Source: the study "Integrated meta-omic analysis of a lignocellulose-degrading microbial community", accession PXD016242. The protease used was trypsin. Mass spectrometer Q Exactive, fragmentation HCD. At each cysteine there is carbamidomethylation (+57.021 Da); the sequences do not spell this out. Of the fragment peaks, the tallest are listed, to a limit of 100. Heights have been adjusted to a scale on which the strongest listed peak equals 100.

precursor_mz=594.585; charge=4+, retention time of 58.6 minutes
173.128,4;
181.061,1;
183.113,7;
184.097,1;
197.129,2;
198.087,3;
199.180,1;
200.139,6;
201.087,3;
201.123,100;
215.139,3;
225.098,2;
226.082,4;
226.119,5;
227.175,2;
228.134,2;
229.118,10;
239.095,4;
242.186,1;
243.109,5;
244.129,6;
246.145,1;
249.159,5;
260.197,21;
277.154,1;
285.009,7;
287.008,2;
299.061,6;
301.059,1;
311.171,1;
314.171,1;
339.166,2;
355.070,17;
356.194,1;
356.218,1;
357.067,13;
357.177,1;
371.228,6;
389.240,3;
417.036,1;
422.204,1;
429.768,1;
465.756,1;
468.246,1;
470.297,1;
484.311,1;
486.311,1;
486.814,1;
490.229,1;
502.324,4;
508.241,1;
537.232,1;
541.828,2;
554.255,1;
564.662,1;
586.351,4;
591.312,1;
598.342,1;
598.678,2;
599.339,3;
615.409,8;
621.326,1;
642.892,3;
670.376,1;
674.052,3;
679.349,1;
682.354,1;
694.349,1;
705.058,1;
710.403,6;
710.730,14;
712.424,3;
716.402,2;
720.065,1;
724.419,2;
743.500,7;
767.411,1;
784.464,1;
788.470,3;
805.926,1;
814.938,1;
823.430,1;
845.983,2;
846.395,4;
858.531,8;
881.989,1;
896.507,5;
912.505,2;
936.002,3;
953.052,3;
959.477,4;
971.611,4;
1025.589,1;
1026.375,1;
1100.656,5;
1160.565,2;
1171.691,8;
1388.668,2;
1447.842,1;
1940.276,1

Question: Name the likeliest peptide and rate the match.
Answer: DIQNLTDKYIAEIDKLIEIK
Confidence: 99%

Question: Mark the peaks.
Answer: 260.197 y2 +IK; 389.240 y3 +E; 502.324 y4 +I; 615.409 y5 +L; 743.500 y6 +K; 858.531 y7 +D; 429.768 y7²⁺; 971.611 y8 +I; 486.311 y8²⁺; 1100.656 y9 +E; 1171.691 y10 +A; 586.351 y10²⁺; 642.892 y11²⁺ +I; 1447.842 y12 +Y; 724.419 y12²⁺; 788.470 y13²⁺ +K; 845.983 y14²⁺ +D; 896.507 y15²⁺ +T; 953.052 y16²⁺ +L; 716.402 y18³⁺ +QN; 229.118 b2 +DI; 357.177 b3 +Q; 242.186 y2-H2O; 371.228 y3-H2O; 484.311 y4-H2O; 541.828 y9-H2O²⁺; 339.166 b3-H2O; 201.123 a2; 197.129 int. LT-H2O; 199.180 int. LI-CO; 200.139 int. NL-CO; 201.087 int. AE; 215.139 int. LT; 227.175 int. LI; 228.134 int. NL; 243.109 int. QN; 244.129 int. DK; 249.159 int. YI-CO; 277.154 int. YI; 314.171 int. IAE; 356.194 int. IQN; 356.218 int. LIE; 470.297 int. IDKL; 508.241 int. TDKY; 486.814 y8²⁺ isotope

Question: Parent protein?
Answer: Ribosome-recycling factor (frr, A3DE56, Acetivibrio thermocellus), residues 157 to 176.

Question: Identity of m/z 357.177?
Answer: m/z 357.177, ion b3, the first 3 residues (DIQ), charge 1+.

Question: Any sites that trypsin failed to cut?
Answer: 2 in total, after K8 and K15.

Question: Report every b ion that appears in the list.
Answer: b2 and b3.